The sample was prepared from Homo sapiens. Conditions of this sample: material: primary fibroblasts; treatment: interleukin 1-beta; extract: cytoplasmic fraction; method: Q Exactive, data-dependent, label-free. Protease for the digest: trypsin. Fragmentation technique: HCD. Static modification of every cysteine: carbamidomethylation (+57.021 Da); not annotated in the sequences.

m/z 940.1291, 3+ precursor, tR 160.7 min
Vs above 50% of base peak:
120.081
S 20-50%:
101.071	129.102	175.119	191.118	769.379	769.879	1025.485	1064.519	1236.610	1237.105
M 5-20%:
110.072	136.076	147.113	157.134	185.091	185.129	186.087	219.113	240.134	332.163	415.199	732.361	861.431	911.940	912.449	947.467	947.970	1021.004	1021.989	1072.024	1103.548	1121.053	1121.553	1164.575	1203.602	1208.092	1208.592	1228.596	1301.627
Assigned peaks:
ion	m/z
y1 +R	175.119
y9	1025.485
y13^2+	769.379
y16^2+ +AVD	911.940
y17^2+ +A	947.467
y18^2+ +F	1021.004
y19^2+ +S	1064.519
y20^2+ +L	1121.053
y21^2+ +S	1164.575
y22^2+ +S	1208.092
y23^2+ +G	1236.610
b2 +FA	219.113
a2	191.118
int(QG)	186.087
imm. Q	101.071
imm. F	120.081
y13^2+ isotope	769.879
y16^2+ isotope	912.449
y17^2+ isotope	947.970
y20^2+ isotope	1121.553
y22^2+ isotope	1208.592
y23^2+ isotope	1237.105
Match: FAQGSSLSFAAVDRLQDSGTFQCVAR 90%
Precursor mass error: +5.3 ppm
Intensity explained: 73%
Bonds covered: 12 of 25
Source protein: Inactive tyrosine-protein kinase 7 (PTK7, Q13308)
Species: Homo sapiens
Neutral mass: 2817.365 Da
Residues the ladder does not order: F1-A2, A11-D13, R14-D17, S18-A25